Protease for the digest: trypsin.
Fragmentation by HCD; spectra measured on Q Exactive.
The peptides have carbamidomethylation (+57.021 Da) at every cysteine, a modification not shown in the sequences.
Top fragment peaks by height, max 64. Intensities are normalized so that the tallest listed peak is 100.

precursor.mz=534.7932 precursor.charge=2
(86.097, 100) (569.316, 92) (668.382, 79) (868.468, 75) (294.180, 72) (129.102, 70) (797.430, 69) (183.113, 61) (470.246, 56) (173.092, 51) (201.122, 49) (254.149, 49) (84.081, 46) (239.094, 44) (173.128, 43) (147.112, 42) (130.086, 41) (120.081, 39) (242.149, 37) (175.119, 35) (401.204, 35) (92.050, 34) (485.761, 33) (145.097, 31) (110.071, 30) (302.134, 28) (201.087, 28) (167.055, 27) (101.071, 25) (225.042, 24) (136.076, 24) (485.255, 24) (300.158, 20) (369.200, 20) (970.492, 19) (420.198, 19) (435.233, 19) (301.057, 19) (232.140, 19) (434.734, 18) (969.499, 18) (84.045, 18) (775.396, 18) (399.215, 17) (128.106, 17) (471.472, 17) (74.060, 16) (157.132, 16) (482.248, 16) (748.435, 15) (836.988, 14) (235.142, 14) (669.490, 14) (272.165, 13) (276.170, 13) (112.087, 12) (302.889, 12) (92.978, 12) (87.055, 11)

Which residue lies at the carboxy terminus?
The residue is arginine (R).

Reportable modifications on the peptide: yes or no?
No, none.

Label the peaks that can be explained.
ion	m/z
y1	175.12
y2	232.14
y3	369.20
y4	470.25
y5	569.32
y6	668.38
y7	797.43
y7^2+	399.22
y8	868.47
y8^2+	434.73
y9	969.50
y9^2+	485.26
b2	201.12
b3	272.17
b4	401.20
b2-H2O	183.11
b3-H2O	254.15
a2	173.13
internal TA-CO	145.10
internal TA	173.09
internal AE	201.09
internal AEV	300.16
internal TAE	302.13
imm(T)	74.06
imm(E-H2O)	84.05
imm(H)	110.07
imm(R-NH3)	112.09
y8^2+ isotope	435.23

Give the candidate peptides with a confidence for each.
VTAEVVTHGR
Confidence in the match: almost certain, 99%
Close rivals: none

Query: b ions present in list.
b2, b3 and b4.

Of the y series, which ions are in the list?
y1, y2, y3, y4, y5, y6, y7, y8 and y9.